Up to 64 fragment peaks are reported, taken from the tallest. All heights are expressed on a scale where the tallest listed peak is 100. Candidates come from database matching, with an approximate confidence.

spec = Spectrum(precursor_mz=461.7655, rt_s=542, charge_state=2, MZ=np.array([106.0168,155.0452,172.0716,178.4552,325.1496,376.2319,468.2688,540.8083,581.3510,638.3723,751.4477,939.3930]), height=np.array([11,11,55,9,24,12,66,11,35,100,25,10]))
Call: GNLGIGHVR
Certainty: 99%
Elemental formula: C39H67N15O11
Monoisotopic mass: 921.5144 Da
Precursor mass error: +2.2 ppm
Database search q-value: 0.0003
Protein: Amidophosphoribosyltransferase (purF, A0A4P9C7A3)
Taxon: Eubacterium maltosivorans
Order not shown by the fragments: G1-N2, G6-R9
Fragment annotation: [(468.2688, "y_4"), (581.3510, "y_5"), (638.3723, "y_6"), (376.2319, "y_7²⁺"), (172.0716, "b_2"), (155.0452, "b_2-NH3"), (325.1496, "b_4-NH3")]

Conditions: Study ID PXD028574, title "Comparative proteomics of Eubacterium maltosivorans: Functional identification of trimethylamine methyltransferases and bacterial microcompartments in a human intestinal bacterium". Sample source (organism): Eubacterium maltosivorans. Cell pellets were sonicated, reduced (DTT), denatured (urea), alkylated (acrylamide), cleaned up by PAC on speedbeads, trypsin-digested overnight; peptides analysed by nanoLC-MS/MS on an Orbitrap Exploris 480. The sample: material: cells; medium: basal medium with 2.5 g/L peptone and 2.5 g/L yeast extract; treatment: carnitine; dose: 20 mM; time: late exponential phase. Peptides were produced with trypsin as the protease. Instrument used: Orbitrap Exploris 480. Fragmentation used: HCD.